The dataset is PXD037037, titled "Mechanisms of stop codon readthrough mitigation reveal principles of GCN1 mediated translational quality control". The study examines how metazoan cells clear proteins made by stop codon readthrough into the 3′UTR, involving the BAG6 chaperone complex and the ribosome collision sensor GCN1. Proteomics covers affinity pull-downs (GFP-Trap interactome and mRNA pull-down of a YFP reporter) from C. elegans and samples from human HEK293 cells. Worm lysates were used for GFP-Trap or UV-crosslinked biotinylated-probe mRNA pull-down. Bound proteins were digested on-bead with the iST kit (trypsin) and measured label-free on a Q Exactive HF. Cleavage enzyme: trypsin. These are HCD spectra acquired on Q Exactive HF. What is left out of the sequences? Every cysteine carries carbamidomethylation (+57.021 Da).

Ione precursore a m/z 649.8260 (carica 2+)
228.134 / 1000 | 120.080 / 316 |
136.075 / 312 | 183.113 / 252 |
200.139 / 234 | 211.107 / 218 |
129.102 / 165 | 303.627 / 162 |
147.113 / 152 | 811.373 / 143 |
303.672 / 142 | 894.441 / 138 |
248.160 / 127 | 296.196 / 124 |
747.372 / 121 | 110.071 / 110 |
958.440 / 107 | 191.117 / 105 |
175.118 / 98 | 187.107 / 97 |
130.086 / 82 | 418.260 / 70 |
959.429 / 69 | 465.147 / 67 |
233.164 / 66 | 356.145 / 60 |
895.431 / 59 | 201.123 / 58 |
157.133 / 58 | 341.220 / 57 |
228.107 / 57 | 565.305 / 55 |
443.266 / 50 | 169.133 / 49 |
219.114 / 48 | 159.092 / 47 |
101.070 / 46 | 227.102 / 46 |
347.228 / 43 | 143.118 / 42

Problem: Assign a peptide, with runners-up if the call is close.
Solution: LNIFDMM(ox)AVTK
Confidence: 0.85
Could also be: LNIFDM(ox)MAVTK, 0.10

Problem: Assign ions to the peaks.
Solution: imm F = 120.080, y1-18 = 129.102, y1-17 = 130.086, y1 = 147.113, int. VT-18 = 183.113, a2 = 200.139, int. VT = 201.123, b2-17 = 211.107, b2 = 228.134, y2 = 248.160, b3 = 341.220, y3 = 347.228, y4 = 418.260, int. DMM(ox)A = 465.147, y5 = 565.305, y7-64 = 747.372, y7 = 811.373, y8-64 = 894.441, y8 = 958.440

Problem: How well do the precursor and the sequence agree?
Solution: Referenced to the computed m/z of 649.8278, the error is -2.8 ppm.